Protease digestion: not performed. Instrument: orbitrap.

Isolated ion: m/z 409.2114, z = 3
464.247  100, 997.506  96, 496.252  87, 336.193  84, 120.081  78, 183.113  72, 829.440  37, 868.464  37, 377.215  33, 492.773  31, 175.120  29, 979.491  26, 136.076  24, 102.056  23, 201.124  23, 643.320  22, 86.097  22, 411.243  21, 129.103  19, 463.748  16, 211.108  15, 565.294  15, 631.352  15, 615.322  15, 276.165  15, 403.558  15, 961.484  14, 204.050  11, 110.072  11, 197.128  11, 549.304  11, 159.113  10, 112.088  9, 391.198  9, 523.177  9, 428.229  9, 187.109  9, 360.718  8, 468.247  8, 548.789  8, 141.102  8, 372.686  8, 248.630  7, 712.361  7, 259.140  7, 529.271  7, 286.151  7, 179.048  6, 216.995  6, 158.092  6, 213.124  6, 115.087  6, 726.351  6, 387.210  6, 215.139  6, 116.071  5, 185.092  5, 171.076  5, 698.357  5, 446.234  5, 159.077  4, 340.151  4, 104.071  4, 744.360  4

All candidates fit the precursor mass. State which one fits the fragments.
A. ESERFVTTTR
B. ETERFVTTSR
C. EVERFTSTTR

EVERFTSTTR (C). Matched b and y ions stand at 4 for A, 3 for B and 9 for C.

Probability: 99%
Fragment annotation:
m/z 464.247: y4
m/z 997.506: y8
m/z 496.252: b4-H2O
m/z 120.081: Imm-F
m/z 868.464: y7
m/z 377.215: y3
m/z 175.120: y1
m/z 979.491: y8-H2O
m/z 102.056: a1
m/z 201.124: a2
m/z 643.320: b5-H2O
m/z 211.108: b2-H2O
m/z 565.294: y5
m/z 276.165: y2
m/z 112.088: Imm-R-NH3
m/z 548.789: y9(2+)
m/z 372.686: b6-H2O(2+)
m/z 248.630: b4-H2O(2+)
m/z 712.361: y6
m/z 259.140: y2-NH3
m/z 286.151: int. ER
m/z 158.092: y1-NH3
m/z 446.234: y4-H2O
m/z 340.151: b3-H2O
m/z 744.360: b6-H2O